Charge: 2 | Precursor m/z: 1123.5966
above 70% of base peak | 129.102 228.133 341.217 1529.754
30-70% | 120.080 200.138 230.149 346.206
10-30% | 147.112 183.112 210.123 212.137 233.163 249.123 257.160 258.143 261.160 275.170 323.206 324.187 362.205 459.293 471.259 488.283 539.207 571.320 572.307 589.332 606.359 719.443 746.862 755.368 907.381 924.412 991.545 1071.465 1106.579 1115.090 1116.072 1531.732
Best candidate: QVLFTKPYYDNSALFIAQK (0.99)
PTMs: none; Molecular formula: C107H160N24O29; Calculated monoisotopic mass: 2245.1783 Da; Mass error: +0.2 ppm; Matched intensity: 89%; Backbone bonds with an ion: 13 of 18; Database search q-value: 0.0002
Marked peaks: 120.080 [Imm-F] | 129.102 [y1-H2O] | 147.112 [y1] | 200.138 [a2] | 210.123 [b2-H2O] | 212.137 [internal-TK-H2O] | 228.133 [b2] | 230.149 [internal-TK] | 233.163 [internal-LF-CO] | 249.123 [internal-FT] | 257.160 [y2-H2O] | 258.143 [y2-NH3] | 261.160 [internal-LF] | 275.170 [y2] | 323.206 [b3-H2O] | 324.187 [b3-NH3] | 341.217 [b3] | 346.206 [y3] | 362.205 [internal-LFT] | 459.293 [y4] | 471.259 [b4-NH3] | 488.283 [b4] | 539.207 [internal-PYYD] | 571.320 [b5-H2O] | 572.307 [b5-NH3] | 589.332 [b5] | 606.359 [y5] | 719.443 [y6] | 755.368 [b13-H2O++] | 991.545 [y9] | 1106.579 [y10] | 1529.754 [y13]

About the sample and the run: Enzyme: trypsin. Data acquired on Q Exactive HF.